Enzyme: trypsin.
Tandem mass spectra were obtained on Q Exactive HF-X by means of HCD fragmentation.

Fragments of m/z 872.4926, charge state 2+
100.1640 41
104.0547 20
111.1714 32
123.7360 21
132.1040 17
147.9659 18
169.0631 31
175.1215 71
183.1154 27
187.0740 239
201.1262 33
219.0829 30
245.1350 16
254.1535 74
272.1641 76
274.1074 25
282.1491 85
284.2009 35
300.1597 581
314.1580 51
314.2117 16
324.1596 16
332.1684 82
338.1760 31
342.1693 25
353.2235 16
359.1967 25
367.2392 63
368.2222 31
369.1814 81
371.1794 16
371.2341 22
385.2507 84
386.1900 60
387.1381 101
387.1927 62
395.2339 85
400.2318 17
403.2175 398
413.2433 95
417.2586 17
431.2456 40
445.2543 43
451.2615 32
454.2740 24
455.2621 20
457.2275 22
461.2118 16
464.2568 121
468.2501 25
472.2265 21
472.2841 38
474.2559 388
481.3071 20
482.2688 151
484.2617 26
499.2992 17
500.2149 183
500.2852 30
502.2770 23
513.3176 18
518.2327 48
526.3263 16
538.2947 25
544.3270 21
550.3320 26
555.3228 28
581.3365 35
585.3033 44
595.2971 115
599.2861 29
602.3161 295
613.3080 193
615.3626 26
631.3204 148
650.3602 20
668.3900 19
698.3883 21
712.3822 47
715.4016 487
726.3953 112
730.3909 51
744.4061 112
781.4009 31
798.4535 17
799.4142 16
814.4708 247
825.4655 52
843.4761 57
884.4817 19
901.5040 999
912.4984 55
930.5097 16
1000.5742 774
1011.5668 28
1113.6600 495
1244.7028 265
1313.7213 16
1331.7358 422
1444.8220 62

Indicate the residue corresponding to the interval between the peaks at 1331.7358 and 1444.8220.
The gap comes to 113.0862. The residue that fits is leucine or isoleucine (L/I), residue mass 113.0841.

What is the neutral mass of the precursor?
(m/z − 1.00728) × 2 = 1742.971 Da.

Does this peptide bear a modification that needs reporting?
No modification to report.

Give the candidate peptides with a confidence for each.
{"EGLLSMLVSVLQAPMR": "near certain"}

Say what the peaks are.
y1 (175.1215); y3 (403.2175); y4 (474.2559); y5 (602.3161); y6 (715.4016); y7 (814.4708); y8 (901.5040); y9 (1000.5742); y10 (1113.6600); y11 (1244.7028); y12 (1331.7358); y13 (1444.8220); b2 (187.0740); b3 (300.1597); b4 (413.2433); b6 (631.3204); b7 (744.4061); b8 (843.4761); b9 (930.5097); y3-NH3 (386.1900); y4-NH3 (457.2275); y8-NH3 (884.4817); y12-H2O (1313.7213); b2-H2O (169.0631); b3-H2O (282.1491); b4-H2O (395.2339); b5-H2O (482.2688); b6-H2O (613.3080); b7-H2O (726.3953); b8-H2O (825.4655); b9-H2O (912.4984); b10-H2O (1011.5668); a3 (272.1641); a4 (385.2507); internal LS-H2O (183.1154); internal LS (201.1262); internal SM (219.0829); internal ML (245.1350); internal GLL (284.2009); internal LSM-H2O (314.1580); internal LLS (314.2117); internal LSM (332.1684); internal GLLS (371.2341); internal LLSM (445.2543); imm(M) (104.0547)

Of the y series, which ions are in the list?
y1, y3, y4, y5, y6, y7, y8, y9, y10, y11, y12 and y13.

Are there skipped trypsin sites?
The peptide contains none.

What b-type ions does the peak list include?
b2, b3, b4, b6, b7, b8 and b9.